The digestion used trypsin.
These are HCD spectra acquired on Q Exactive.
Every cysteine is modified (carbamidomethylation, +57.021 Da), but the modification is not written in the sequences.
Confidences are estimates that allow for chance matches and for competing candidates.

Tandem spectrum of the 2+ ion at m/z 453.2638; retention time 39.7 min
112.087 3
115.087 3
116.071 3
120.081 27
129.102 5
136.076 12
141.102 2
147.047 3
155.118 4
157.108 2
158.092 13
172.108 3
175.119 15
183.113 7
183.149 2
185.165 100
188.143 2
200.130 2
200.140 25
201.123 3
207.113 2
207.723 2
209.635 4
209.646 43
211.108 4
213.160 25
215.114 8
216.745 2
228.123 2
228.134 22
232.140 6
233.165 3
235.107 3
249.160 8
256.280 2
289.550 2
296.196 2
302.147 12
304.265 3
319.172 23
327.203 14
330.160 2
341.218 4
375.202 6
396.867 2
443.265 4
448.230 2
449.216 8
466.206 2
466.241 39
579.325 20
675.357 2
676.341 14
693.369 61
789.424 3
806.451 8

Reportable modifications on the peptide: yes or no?
No modification to report.

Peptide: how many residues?
8 residues long.

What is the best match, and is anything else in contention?
VLNLFSGR
Assignment confidence: 99%

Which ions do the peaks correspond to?
112.09: imm. R-NH3, 120.08: imm. F, 157.11: y1-H2O, 158.09: y1-NH3, 175.12: y1, 185.17: a2, 200.14: int. LN-CO, 207.11: int. FS-CO, 213.16: b2, 215.11: y2-NH3, 228.13: int. LN, 232.14: y2, 235.11: int. FS, 302.15: y3-NH3, 319.17: y3, 327.20: b3, 341.22: int. LNL, 375.20: int. NLF, 448.23: y4-H2O, 449.22: y4-NH3, 466.24: y4, 579.33: y5, 675.36: y6-H2O, 676.34: y6-NH3, 693.37: y6, 789.42: y7-NH3, 806.45: y7

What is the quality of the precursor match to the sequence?
Calculation gives m/z 453.2638, hence an error of 0.0 ppm.